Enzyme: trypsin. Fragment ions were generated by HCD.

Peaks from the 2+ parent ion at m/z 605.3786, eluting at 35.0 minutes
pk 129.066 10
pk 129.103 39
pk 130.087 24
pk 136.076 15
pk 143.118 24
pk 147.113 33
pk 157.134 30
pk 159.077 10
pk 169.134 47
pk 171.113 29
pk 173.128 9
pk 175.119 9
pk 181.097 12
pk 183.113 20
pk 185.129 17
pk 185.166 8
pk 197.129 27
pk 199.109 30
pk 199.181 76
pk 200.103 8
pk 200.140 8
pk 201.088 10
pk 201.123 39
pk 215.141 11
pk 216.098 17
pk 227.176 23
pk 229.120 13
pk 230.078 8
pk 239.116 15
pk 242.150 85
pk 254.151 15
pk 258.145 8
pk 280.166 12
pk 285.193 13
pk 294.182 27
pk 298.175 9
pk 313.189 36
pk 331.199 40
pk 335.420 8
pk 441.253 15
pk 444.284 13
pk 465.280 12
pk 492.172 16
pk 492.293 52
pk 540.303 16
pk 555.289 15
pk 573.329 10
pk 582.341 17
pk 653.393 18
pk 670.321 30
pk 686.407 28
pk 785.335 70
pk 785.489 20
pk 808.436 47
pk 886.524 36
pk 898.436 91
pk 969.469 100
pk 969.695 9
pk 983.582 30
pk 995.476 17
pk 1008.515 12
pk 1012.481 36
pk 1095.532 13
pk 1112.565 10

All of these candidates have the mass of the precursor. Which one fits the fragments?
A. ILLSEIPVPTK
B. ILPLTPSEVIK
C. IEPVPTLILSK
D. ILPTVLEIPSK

D, ILPTVLEIPSK. Counting the matched b and y ions gives 5 for A, 5 for B, 1 for C and 10 for D.

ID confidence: 0.99
Annotation: y_1 147.113; y_3 331.199; y_4 444.284; y_5 573.329; y_6 686.407; y_7 785.489; y_8 886.524; y_9 983.582; y_9++ 492.293; b_2 227.176; y_1-H2O 129.103; y_1-NH3 130.087; y_3-H2O 313.189; a_2 199.181; internal PTV-H2O 280.166; internal PTV 298.175; internal PTVLE 540.303; internal PTVLEI 653.393